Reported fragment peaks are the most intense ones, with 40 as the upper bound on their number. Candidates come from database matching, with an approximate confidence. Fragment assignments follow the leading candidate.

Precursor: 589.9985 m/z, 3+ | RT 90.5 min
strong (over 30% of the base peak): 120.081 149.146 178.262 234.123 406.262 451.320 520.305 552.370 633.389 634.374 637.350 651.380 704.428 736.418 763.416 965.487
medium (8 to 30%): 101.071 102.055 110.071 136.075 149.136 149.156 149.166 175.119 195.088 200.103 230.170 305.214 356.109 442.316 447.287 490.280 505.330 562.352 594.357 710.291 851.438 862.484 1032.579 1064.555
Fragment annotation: 175.119 (y1); 490.280 (y4); 637.350 (y5); 736.418 (y6); 851.438 (y7); 965.487 (y8); 1064.555 (y9); 520.305 (b2); 633.389 (b3); 704.428 (b4); 101.071 (immonium Q); 120.081 (immonium F); 305.214 (tag ion)
Suggested sequence: (tmtpro)-SQIAVNDVFMALR
Confidence: 0.99
Modified residues: a TMTpro tag on the N-terminus | Elemental formula: C72[13C]7H131N19[15N]2O22S | Theoretical neutral mass: 1766.9674 Da | Precursor error: +3.6 ppm | Bond coverage: 9 of 12 | Protein match: Sec1 family domain-containing protein 2 (Scfd2, Q8BTY8) | Protein positions: 533-545 | Residues whose order the peaks leave open: S1-Q2, M10-L12

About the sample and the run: Source species: Mus musculus. The study asks how mutant CHCHD10 drives metabolic rewiring and the mitochondrial integrated stress response in the heart before bioenergetic failure. Heart tissue from CHCHD10 knock-in mutant mice and wild-type controls was profiled by proteomics. Recorded for this sample: material: heart. The enzyme used for digestion was trypsin. Fragment spectra were generated by HCD and measured on Orbitrap Fusion Lumos.